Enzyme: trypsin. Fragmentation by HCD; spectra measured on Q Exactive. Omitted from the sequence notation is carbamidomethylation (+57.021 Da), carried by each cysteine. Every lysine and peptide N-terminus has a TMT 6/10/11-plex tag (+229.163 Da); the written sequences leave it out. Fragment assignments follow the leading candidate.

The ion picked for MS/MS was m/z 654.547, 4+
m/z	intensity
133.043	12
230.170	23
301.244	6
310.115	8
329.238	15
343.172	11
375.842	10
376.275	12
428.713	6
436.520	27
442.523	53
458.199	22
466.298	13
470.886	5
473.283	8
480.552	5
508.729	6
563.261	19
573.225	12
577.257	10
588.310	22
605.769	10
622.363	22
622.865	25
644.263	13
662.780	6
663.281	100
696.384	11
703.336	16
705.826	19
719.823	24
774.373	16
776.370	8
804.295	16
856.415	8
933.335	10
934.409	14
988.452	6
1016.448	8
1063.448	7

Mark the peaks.
329.238 (b1), 466.298 (b2), 696.384 (b4), 856.415 (b5), 428.713 (b5++), 1016.448 (b6), 508.729 (b6++), 577.257 (b7++), 605.769 (b8++), 663.281 (b9++), 442.523 (b9+++), 719.823 (b10++), 776.370 (b11++), 301.244 (a1), 988.452 (a6), 310.115 (internal HGD), 343.172 (internal DRA), 458.199 (internal ADDR), 133.043 (imm C(cam)), 230.170 (cleaved tag)

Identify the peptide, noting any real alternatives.
1. VHTECCHGDLLECADDRADL 0.90

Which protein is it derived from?
Albumin (ALB, P02768), residues 265 to 284.